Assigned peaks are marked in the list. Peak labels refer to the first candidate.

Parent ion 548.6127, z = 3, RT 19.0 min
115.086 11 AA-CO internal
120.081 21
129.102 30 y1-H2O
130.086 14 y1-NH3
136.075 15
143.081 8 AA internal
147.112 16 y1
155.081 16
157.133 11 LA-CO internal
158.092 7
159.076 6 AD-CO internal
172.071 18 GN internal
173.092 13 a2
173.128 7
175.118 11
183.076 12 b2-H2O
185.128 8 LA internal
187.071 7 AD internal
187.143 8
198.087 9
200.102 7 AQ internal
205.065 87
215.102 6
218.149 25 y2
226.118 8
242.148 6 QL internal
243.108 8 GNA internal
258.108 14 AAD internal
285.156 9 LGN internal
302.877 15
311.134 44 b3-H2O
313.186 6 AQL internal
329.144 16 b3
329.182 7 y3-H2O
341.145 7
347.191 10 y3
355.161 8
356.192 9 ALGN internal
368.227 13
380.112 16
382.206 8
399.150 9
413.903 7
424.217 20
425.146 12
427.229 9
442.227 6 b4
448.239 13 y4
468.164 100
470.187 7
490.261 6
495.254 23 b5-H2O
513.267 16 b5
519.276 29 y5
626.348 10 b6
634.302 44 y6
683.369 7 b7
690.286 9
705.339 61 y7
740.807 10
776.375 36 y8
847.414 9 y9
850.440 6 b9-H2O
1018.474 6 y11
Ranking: {"EAQLALGNAAADATEAK": "high, 99%"}
Calculated monoisotopic mass: 1642.8162 Da
Error: +0.0 ppm
Bond coverage: 14 of 16
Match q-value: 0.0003
Neutral mass: 1642.816 Da

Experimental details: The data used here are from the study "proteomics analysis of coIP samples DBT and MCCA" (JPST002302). Taxon: Mus musculus. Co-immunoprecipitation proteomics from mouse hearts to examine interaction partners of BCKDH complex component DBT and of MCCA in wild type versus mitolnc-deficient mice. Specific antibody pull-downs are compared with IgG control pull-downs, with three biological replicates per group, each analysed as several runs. The protease here was trypsin. Run on Q Exactive, fragmented with HCD.